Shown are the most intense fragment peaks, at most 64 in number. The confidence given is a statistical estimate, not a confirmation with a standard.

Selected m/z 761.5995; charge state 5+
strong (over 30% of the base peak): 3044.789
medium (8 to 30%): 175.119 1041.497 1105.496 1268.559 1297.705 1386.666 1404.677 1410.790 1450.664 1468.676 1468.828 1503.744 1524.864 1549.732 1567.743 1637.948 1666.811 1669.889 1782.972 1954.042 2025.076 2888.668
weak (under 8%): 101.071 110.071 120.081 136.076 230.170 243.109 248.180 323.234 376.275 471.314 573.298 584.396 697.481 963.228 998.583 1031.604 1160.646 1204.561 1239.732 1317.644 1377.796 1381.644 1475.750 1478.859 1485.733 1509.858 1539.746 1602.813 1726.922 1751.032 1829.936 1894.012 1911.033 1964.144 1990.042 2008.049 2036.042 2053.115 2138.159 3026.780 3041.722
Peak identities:
ion	m/z
b10-H2O	1450.66
y12	1669.89
b10	1468.68
b11	1567.74
y9	1297.71
b10-CH4SO	1404.68
b7	1105.50
y13	1782.97
y1	175.12
y10	1410.79
y15	2025.08
b8	1268.56
b7-CH4SO	1041.50
b11-H2O	1549.73
b12	1666.81
b11-CH4SO	1503.74
tag ion	230.17
b9	1381.64
b12-CH4SO	1602.81
y14-NH3	1894.01
y11	1509.86
b9-CH4SO	1317.64
imm H	110.07
y16	2138.16
b8-CH4SO	1204.56
y8	1160.65
imm Y	136.08
y5	573.30
y14	1911.03
y7	1031.60
y15-NH3	2008.05
int NQ	243.11
a11	1539.75
b14-CH4SO	1829.94
imm Q	101.07
Sequence: (+229.16)-RM(+15.99)PC(+57.02)AEDYLSVVLNQLC(+57.02)VLHEK(+229.16)TPVSDR - 0.99
Mods: a TMT 6/10/11-plex tag on the N-terminus, oxidation on M2, carbamidomethylation on C4, carbamidomethylation on C17 and a TMT 6/10/11-plex tag on K22
Elemental formula: C158[13C]8H273N43[15N]2O50S3
Precursor error: +1.0 ppm
Matched intensity: 55%
Backbone bonds with an ion: 17 of 27
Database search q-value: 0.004
Protein's organism: Homo sapiens
Observed mass: 3802.961 Da

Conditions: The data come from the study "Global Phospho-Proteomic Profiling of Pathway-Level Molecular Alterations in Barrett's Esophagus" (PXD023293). Organism of origin: Homo sapiens. The sample: material: esophageal biopsy; multiplexed: Barrett's esophagus, paired adjacent normal and non-Barrett's control biopsies. enzyme=trypsin. The spectra were recorded on Q Exactive HF-X. Fragments with a clear isotope pattern were recalculated as singly charged ions.